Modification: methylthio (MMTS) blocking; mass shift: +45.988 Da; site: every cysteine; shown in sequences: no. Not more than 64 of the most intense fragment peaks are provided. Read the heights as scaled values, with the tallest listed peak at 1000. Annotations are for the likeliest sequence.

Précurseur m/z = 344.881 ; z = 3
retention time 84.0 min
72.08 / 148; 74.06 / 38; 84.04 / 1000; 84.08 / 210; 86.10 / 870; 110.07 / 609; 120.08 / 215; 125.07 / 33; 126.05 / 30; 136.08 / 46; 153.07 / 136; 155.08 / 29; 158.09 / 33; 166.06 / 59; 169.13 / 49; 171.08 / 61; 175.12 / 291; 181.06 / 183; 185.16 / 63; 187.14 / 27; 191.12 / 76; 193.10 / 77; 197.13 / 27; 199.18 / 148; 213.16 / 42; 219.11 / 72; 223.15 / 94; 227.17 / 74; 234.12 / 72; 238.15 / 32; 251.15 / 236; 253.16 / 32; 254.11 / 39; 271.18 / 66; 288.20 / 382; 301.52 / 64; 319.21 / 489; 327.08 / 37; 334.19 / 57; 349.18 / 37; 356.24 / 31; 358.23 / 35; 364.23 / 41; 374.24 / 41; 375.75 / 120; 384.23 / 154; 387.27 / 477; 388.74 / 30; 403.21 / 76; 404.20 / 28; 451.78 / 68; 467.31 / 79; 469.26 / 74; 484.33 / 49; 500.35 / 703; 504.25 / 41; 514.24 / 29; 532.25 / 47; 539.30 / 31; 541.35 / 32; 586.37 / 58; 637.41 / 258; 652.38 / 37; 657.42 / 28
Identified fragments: [(86.10, "imm. L/I"), (110.07, "imm. H"), (158.09, "y1-NH3"), (175.12, "y1"), (271.18, "y2-NH3"), (288.20, "y2"), (539.30, "y4"), (652.38, "y5")]
Leading candidate: LGPLLNHLR
ID confidence: uncertain
Close rivals: nothing close

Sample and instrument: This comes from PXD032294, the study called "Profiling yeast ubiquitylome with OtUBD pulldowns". The sample is from Saccharomyces cerevisiae. Sample details: material: whole cell lysate, affinity pulldown eluate; medium: YPD; time: mid-exponential phase. Peptides were generated by digestion with trypsin. Instrument of acquisition: Q Exactive.